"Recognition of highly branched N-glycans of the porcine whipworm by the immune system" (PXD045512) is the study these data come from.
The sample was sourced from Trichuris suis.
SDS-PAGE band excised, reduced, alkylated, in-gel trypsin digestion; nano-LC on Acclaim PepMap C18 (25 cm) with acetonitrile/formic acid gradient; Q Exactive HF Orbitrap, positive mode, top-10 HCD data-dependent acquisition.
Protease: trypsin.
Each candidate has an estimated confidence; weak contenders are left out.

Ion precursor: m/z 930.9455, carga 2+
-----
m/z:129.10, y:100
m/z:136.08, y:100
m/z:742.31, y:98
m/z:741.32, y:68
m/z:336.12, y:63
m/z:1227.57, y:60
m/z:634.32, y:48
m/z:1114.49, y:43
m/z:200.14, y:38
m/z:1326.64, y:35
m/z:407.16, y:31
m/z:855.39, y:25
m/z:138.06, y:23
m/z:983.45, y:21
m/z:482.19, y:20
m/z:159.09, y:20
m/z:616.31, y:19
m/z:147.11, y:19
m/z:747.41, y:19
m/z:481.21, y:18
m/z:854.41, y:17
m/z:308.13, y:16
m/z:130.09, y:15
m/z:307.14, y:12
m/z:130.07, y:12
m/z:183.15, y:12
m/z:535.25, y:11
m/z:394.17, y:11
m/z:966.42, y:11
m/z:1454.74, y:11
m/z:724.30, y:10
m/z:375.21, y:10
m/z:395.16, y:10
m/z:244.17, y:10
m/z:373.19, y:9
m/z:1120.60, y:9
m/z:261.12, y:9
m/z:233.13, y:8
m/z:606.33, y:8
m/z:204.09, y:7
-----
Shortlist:
1. DGYAKVLMQ(+0.98)LPYSSC(+57.02)K - fair, 75%
2. anything else - speculative, 25%
Precursor neutral mass: 1859.876 Da
Explained peaks: y1-H2O (129.10), y1-NH3 (130.09), Imm-Y (136.08), y1 (147.11), internal-AK (200.14), internal-PY-CO (233.13), internal-PY (261.12), y2 (307.14), a3 (308.13), b3 (336.12), y3 (394.17), b4 (407.16), y4 (481.21), b5 (535.25), a6 (606.33), b6-H2O (616.31), b6 (634.32), y6-NH3 (724.30), y6 (741.32), b7 (747.41), y7 (854.41), y8-NH3 (966.42), y8 (983.45), y9 (1114.49), y10 (1227.57), y11 (1326.64), y12 (1454.74)